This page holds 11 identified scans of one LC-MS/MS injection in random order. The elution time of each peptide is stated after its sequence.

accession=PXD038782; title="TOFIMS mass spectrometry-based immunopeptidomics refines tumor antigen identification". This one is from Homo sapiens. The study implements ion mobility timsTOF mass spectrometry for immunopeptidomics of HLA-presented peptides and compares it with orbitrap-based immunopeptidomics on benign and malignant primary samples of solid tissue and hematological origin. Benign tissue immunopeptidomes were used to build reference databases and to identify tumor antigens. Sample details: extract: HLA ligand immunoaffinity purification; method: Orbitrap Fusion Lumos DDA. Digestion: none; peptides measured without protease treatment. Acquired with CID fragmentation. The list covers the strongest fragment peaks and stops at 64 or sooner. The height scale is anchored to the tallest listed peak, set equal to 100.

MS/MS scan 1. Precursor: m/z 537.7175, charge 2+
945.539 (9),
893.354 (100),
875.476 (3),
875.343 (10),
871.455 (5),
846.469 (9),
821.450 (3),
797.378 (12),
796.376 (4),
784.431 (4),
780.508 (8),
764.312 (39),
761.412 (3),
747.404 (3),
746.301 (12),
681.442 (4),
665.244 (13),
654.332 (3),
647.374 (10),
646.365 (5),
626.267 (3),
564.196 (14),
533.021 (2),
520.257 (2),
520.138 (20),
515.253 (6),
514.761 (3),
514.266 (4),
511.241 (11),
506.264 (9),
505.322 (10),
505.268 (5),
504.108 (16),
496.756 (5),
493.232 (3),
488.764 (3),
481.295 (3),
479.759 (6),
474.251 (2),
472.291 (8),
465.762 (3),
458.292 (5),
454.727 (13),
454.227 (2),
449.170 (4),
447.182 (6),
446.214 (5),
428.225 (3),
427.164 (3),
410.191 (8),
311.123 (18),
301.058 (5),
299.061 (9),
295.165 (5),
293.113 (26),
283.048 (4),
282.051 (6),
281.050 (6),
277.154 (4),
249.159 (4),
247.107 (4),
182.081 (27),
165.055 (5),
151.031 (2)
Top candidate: ATM(ox)EDTVEY - 0.99
Assigned peaks: y(1) = 182.081, y(2) = 311.123, y(3) = 410.191, y(4) = 511.241, y(5) = 626.267, b(4) = 449.170, b(5) = 564.196, b(6) = 665.244, b(7) = 764.312, b(8) = 893.354, y(2)-H2O = 293.113, y(4)-H2O = 493.232, b(7)-H2O = 746.301, b(8)-H2O = 875.343
RT: 34.9 min

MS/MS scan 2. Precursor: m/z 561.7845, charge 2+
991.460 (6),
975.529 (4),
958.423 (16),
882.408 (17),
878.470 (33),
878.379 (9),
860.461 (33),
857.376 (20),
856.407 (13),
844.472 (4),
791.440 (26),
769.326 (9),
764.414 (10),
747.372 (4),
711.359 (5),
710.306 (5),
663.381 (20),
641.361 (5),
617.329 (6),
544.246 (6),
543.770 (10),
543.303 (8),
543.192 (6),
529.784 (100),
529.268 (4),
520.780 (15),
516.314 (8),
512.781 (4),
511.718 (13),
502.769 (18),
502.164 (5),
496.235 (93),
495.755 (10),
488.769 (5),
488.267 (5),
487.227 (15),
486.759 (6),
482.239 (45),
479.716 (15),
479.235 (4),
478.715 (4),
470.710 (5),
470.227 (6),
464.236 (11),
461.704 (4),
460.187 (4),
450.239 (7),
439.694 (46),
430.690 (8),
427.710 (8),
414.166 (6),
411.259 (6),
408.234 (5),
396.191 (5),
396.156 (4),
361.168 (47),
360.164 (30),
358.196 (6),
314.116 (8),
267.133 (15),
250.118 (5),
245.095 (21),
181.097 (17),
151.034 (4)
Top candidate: M(ox)PSQFRDIL - 0.99
Assigned peaks: y(4) = 516.314, y(5) = 663.381, y(6) = 791.440, y(7) = 878.470, y(8) = 975.529, y(8)++ = 488.267, b(2) = 245.095, b(4) = 460.187, b(7) = 878.379, b(7)++ = 439.694, b(8) = 991.460, b(8)++ = 496.235, y(7)-H2O = 860.461, b(2)-CH4SO = 181.097, b(3)-H2O = 314.116, b(7)-H2O++ = 430.690, b(8)-H2O++ = 487.227, p-CH4SO++ = 529.784, y(8)++ isotope = 488.769
RT: 50.0 min

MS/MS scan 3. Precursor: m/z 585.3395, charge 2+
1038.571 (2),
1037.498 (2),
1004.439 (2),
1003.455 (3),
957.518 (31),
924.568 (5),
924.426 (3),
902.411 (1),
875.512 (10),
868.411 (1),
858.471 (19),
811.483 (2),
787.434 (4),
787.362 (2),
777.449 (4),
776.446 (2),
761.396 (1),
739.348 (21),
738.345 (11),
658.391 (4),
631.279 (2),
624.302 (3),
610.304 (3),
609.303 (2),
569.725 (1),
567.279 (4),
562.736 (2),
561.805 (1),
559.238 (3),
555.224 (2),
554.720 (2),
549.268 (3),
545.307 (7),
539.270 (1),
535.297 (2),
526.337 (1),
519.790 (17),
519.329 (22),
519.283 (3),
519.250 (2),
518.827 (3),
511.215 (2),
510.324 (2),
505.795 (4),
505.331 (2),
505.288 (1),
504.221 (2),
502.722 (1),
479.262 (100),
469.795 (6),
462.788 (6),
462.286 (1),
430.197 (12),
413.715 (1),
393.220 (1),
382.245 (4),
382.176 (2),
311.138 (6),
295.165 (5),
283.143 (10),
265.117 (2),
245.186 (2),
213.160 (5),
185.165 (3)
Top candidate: VLPVRYFYL - 0.95
Assigned peaks: y(2) = 295.165, y(5) = 761.396, y(7) = 957.518, y(7)++ = 479.262, b(2) = 213.160, b(7) = 875.512, b(8) = 1038.571, b(8)++ = 519.790, a(2) = 185.165
Likely interfering peptide: FYAELYHII/2 at m/z 584.81, with y(2) = 245.186, b(2) = 311.138, b(3) = 382.176, y(3) = 382.245, b(4) = 511.215, y(4) = 545.307, b(5) = 624.302, y(5) = 658.391, b(6) = 787.362, y(6) = 787.434, y(7) = 858.471, b(7) = 924.426
RT: 71.9 min

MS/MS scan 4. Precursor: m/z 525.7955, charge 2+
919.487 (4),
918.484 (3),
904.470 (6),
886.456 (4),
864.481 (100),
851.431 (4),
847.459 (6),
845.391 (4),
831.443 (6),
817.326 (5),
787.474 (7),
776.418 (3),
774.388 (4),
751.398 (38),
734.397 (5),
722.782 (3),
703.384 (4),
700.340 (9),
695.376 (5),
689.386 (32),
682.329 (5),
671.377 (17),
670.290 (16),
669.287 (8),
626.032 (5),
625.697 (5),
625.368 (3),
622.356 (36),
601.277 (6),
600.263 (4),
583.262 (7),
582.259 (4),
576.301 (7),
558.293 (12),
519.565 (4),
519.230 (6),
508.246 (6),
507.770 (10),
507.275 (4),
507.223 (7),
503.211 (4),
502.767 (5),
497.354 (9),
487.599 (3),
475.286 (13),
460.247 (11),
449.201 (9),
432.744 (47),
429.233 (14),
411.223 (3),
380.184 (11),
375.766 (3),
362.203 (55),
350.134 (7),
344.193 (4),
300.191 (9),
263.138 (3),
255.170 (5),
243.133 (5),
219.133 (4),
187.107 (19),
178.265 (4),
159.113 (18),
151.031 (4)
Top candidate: SVLEFLSQK - 0.99
Assigned peaks: y(3) = 362.203, y(4) = 475.286, y(5) = 622.356, y(6) = 751.398, y(7) = 864.481, y(7)++ = 432.744, b(2) = 187.107, b(3) = 300.191, b(4) = 429.233, b(5) = 576.301, b(6) = 689.386, b(7) = 776.418, b(8) = 904.470, y(3)-H2O = 344.193, y(7)-NH3 = 847.459, b(4)-H2O = 411.223, b(5)-H2O = 558.293, b(6)-H2O = 671.377, a(2) = 159.113, int. LE = 243.133
Likely interfering peptide: DAYVGYM(ox)TI/2 at m/z 524.74, with b(3) = 350.134, y(3) = 380.184, b(4) = 449.201, b(6) = 669.287
RT: 58.7 min

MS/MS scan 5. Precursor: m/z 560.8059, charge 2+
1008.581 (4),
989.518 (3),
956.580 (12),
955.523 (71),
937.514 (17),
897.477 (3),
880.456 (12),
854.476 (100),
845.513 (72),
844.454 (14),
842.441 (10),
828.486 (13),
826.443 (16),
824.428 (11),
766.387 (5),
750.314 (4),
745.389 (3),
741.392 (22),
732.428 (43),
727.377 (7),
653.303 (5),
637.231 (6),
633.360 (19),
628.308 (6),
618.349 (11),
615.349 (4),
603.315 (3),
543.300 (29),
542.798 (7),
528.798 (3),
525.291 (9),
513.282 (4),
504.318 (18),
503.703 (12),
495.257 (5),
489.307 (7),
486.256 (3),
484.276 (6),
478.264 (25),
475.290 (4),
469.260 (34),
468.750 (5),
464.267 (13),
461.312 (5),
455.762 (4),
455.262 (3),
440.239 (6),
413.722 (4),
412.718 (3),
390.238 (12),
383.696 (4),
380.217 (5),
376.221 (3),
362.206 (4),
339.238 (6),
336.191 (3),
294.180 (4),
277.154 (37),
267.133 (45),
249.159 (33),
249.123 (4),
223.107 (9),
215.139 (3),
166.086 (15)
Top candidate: IYVHDLLTF - 0.99
Assigned peaks: y(1) = 166.086, y(2) = 267.133, y(3) = 380.217, y(6) = 745.389, y(7) = 844.454, b(2) = 277.154, b(3) = 376.221, b(4) = 513.282, b(5) = 628.308, b(6) = 741.392, b(7) = 854.476, b(8) = 955.523, b(8)++ = 478.264, y(2)-H2O = 249.123, y(3)-H2O = 362.206, y(4)-H2O = 475.290, y(6)-H2O = 727.377, y(7)-H2O = 826.443, y(7)-H2O++ = 413.722, y(8)-H2O++ = 495.257, b(8)-H2O = 937.514, b(8)-H2O++ = 469.260, a(2) = 249.159, int. LT = 215.139
Likely interfering peptide: LYIVEPLKF/2 at m/z 561.33, with y(2) = 294.180, b(3) = 390.238, b(4) = 489.307, y(4) = 504.318, b(5) = 618.349, y(5) = 633.360, y(6) = 732.428, b(7) = 828.486, y(7) = 845.513, b(8) = 956.580, y(8) = 1008.581
RT: 72.0 min

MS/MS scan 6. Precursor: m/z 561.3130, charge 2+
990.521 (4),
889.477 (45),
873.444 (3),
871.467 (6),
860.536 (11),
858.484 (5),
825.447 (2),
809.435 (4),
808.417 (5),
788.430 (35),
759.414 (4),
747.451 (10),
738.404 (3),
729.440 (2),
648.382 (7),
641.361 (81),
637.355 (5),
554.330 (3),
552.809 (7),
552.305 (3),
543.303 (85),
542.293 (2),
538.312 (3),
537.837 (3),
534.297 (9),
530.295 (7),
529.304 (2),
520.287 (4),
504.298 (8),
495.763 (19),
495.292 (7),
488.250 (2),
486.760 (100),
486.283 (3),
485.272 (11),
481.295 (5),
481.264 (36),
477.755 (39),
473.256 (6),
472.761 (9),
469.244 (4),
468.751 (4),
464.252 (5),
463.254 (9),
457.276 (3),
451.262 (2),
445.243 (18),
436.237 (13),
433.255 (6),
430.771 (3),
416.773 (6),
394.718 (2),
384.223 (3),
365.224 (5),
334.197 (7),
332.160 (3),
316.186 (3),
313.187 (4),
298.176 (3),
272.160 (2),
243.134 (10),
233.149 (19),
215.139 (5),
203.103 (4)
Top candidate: SPKATGVFTTL - 0.99
Assigned peaks: y(2) = 233.149, y(3) = 334.197, y(4) = 481.264, y(6) = 637.355, y(7) = 738.404, y(8) = 809.435, b(3) = 313.187, b(4) = 384.223, b(5) = 485.272, b(6) = 542.293, b(7) = 641.361, b(8) = 788.430, b(8)++ = 394.718, b(9) = 889.477, b(9)++ = 445.243, b(10) = 990.521, b(10)++ = 495.763, y(2)-H2O = 215.139, y(3)-H2O = 316.186, y(4)-H2O = 463.254, b(9)-H2O = 871.467, b(9)-H2O++ = 436.237, b(10)-H2O++ = 486.760, a(5) = 457.276, p-H2O++ = 552.305, int. TT = 203.103, int. PKATGV = 554.330
Likely interfering peptide: RYLSKVLEL/2 at m/z 560.84, with b(3) = 433.255, b(4) = 520.287, b(5) = 648.382, b(6) = 747.451, b(7) = 860.536
RT: 48.9 min

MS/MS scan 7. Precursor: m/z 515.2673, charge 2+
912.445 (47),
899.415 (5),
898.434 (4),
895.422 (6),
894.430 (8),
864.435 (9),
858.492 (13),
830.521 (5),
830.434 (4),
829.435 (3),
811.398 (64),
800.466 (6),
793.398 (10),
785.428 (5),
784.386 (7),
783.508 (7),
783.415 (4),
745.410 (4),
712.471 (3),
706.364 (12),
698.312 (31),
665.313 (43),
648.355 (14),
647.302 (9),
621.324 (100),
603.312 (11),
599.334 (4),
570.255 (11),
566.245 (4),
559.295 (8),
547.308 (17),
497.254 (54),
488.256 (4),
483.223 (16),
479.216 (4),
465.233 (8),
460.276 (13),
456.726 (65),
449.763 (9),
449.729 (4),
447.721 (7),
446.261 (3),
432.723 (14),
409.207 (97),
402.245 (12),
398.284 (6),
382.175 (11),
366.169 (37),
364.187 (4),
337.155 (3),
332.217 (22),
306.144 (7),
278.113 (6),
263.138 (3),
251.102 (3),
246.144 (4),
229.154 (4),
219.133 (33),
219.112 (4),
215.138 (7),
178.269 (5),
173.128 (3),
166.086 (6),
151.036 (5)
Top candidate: FAYTSQITV - 0.99
Assigned peaks: y(2) = 219.133, y(3) = 332.217, y(4) = 460.276, y(5) = 547.308, y(6) = 648.355, b(2) = 219.112, b(3) = 382.175, b(4) = 483.223, b(5) = 570.255, b(6) = 698.312, b(7) = 811.398, b(8) = 912.445, b(8)-H2O = 894.430, b(8)-NH3 = 895.422
RT: 60.8 min

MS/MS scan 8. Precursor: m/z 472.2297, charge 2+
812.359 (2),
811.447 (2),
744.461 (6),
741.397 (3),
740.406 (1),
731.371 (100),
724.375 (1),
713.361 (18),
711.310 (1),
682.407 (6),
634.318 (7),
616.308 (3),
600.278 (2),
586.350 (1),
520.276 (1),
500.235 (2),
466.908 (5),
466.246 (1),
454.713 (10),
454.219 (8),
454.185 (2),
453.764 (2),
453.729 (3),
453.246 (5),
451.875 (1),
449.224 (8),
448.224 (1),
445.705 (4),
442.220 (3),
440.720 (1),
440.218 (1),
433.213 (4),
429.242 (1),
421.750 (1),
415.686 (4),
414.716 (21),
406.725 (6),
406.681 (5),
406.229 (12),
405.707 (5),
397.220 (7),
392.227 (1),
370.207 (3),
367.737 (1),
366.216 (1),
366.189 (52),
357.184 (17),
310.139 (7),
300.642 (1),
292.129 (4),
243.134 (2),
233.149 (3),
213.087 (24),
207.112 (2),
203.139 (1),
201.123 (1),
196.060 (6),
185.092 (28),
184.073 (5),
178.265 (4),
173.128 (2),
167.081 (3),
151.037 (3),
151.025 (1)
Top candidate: DPPYTHTI - 0.99
Assigned peaks: y(2) = 233.149, y(3) = 370.207, y(5) = 634.318, y(6) = 731.371, y(6)++ = 366.189, y(7)++ = 414.716, b(2) = 213.087, b(3) = 310.139, b(6) = 711.310, b(7) = 812.359, b(7)++ = 406.681, y(4)-H2O = 453.246, y(5)-H2O = 616.308, y(6)-H2O = 713.361, y(6)-H2O++ = 357.184, y(7)-H2O++ = 405.707, b(3)-H2O = 292.129, a(2) = 185.092, int. PYTHT = 600.278
RT: 37.0 min

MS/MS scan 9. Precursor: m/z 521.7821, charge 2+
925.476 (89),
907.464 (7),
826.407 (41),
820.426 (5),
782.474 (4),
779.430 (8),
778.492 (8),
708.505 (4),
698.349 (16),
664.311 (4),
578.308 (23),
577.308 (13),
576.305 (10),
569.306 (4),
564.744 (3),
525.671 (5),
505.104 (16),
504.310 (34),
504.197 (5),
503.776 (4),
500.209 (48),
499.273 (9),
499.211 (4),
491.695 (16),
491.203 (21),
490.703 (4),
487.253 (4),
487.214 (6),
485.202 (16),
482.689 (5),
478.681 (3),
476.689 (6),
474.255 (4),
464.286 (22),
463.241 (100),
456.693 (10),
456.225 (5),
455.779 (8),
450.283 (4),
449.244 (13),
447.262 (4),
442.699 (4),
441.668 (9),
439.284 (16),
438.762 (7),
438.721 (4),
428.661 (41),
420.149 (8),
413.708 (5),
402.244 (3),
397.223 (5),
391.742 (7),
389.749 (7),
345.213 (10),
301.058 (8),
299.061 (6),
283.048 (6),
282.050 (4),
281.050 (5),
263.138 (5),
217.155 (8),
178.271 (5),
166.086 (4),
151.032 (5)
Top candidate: LPWTAEQVV - 0.99
Assigned peaks: y(2) = 217.155, y(3) = 345.213, y(4) = 474.255, b(3) = 397.223, b(5) = 569.306, b(6) = 698.349, b(7) = 826.407, b(8) = 925.476, b(8)-H2O = 907.464, int. PWTA = 456.225
RT: 67.9 min

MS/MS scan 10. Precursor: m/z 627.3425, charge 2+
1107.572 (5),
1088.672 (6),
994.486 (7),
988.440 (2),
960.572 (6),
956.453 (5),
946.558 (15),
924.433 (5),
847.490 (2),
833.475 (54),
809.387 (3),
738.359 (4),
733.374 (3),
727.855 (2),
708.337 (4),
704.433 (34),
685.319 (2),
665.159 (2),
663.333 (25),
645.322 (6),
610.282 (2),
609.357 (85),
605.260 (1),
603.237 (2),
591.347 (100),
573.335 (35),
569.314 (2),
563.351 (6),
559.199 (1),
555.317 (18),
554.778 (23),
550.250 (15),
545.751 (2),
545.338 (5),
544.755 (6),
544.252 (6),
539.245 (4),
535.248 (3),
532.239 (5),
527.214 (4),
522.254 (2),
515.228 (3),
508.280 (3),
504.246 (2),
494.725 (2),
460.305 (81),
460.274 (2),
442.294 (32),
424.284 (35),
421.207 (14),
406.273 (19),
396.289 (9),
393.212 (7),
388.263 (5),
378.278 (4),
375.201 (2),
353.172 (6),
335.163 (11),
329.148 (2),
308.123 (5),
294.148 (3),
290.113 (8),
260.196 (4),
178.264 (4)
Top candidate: GSYIELPAYLK - 0.99
Assigned peaks: y(2) = 260.196, y(5) = 591.347, y(6) = 704.433, y(7) = 833.475, y(8) = 946.558, y(9)++ = 555.317, b(3) = 308.123, b(4) = 421.207, b(5) = 550.250, b(6) = 663.333, b(9) = 994.486, b(10) = 1107.572, b(3)-H2O = 290.113, b(5)-H2O = 532.239, b(6)-H2O = 645.322, a(4) = 393.212, a(5) = 522.254
RT: 64.9 min

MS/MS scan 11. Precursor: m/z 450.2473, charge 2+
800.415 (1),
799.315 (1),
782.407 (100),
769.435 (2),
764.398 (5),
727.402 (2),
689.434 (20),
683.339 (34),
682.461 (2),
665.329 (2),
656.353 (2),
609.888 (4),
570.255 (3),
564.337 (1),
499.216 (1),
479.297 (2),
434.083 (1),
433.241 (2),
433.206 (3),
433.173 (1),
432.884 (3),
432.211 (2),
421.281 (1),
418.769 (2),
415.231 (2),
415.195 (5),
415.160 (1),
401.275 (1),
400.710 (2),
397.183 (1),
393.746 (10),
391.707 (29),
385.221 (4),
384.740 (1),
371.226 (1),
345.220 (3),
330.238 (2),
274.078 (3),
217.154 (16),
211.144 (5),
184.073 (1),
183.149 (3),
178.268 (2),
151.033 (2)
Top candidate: TAYYALVV - 0.99
Assigned peaks: y(2) = 217.154, y(3) = 330.238, y(4) = 401.275, y(5) = 564.337, y(6) = 727.402, b(4) = 499.216, b(5) = 570.255, b(6) = 683.339, b(7) = 782.407, b(6)-H2O = 665.329, b(7)-H2O = 764.398
RT: 67.9 min